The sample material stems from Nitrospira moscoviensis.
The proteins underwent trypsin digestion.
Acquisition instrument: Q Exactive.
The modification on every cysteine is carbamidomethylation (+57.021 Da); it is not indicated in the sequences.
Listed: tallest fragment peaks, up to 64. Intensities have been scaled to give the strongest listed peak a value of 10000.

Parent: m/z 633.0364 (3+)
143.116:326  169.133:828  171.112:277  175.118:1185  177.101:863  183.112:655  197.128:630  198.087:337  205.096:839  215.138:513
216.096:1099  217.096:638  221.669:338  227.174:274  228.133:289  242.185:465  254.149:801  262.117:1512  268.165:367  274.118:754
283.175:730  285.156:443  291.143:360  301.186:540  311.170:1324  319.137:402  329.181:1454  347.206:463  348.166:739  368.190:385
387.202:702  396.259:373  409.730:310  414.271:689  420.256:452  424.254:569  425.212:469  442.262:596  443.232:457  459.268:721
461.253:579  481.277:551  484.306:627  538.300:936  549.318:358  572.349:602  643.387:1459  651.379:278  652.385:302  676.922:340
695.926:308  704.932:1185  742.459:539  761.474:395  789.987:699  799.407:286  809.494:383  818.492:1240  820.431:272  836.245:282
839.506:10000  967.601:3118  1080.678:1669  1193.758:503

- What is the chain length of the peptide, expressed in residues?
  Length: 20 residues.

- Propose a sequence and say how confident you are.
  GGFGGLGGTLIKPVALANVR
Assignment confidence: 0.99

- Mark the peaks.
  143.116: internal GL-CO, 169.133: internal PV-CO, 171.112: internal GL, 175.118: y1, 177.101: internal GF-CO, 197.128: internal PV, 198.087: internal GGT-H2O, 205.096: internal GF, 215.138: internal TL, 216.096: internal GGT, 227.174: internal LI, 228.133: internal GGL, 242.185: internal IK, 262.117: b3, 268.165: internal PVA, 285.156: internal ANV, 291.143: a4, 319.137: b4, 329.181: internal LGGT, 396.259: internal KPVA, 420.256: y8 2+, 459.268: y4, 484.306: y9 2+, 572.349: y5, 643.387: y6, 695.926: y14-H2O 2+, 704.932: y14 2+, 742.459: y7, 761.474: y15 2+, 789.987: y16 2+, 799.407: b10-H2O, 809.494: y17-H2O 2+, 818.492: y17 2+, 839.506: y8, 967.601: y9, 1080.678: y10, 1193.758: y11

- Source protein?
  Dihydroorotate dehydrogenase (pyrD, A0A0K2G972), residues 212 to 231.

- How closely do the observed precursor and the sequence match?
  Calculated m/z: 633.0388; error: -3.8 ppm.

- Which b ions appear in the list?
  b3 and b4.

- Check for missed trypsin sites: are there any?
  There are none.